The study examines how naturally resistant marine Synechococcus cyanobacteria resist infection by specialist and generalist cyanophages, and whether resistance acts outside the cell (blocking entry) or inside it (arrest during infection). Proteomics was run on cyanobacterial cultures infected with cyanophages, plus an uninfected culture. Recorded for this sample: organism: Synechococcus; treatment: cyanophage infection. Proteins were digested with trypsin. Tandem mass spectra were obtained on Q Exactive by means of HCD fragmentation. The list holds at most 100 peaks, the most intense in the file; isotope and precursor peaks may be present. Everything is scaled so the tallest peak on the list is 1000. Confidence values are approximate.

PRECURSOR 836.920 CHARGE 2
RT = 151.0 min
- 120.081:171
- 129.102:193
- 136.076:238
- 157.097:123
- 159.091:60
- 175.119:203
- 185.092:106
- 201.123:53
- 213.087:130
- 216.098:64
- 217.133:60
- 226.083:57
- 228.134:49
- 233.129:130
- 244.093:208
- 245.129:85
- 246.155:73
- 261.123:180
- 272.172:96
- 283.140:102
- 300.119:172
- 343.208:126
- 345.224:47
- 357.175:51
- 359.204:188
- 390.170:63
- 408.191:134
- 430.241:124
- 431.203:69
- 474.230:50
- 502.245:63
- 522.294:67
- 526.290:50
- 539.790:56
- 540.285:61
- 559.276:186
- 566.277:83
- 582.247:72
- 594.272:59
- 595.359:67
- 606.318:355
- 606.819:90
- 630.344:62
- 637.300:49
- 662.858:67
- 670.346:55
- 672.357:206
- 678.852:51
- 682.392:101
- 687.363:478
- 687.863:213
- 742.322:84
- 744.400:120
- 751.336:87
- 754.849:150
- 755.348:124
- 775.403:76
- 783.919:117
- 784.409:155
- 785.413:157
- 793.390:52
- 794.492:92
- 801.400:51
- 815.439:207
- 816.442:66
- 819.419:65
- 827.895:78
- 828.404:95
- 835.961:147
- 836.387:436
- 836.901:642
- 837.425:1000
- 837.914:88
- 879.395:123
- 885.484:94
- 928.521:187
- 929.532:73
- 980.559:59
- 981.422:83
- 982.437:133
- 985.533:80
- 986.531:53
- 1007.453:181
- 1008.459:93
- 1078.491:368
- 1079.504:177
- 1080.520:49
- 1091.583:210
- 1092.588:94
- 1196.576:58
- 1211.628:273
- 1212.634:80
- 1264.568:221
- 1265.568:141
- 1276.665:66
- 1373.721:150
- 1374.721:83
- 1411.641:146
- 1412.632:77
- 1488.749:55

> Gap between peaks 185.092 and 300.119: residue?
It works out to 115.027, which fits aspartate (D) (residue mass 115.027).

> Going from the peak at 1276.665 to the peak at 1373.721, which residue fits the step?
The spacing of 97.056 matches proline (P), whose residue mass is 97.053.

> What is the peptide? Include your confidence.
1. SPDPGQYIANSLSPAR	near certain

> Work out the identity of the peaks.
y1 (175.119); y2 (246.155); y3 (343.208); y4 (430.241); y7 (744.400); y8 (815.439); y9 (928.521); y10 (1091.583); y12 (1276.665); y13 (1373.721); y13²⁺ (687.363); y14 (1488.749); b2 (185.092); b3 (300.119); b6 (582.247); y13-NH3²⁺ (678.852); a2 (157.097); prec-NH3²⁺ (828.404); int. PGQ (283.140); Imm-Y (136.076); y13²⁺+i (687.863); y8+i (816.442); y9+i (929.532); y10+i (1092.588); y13+i (1374.721)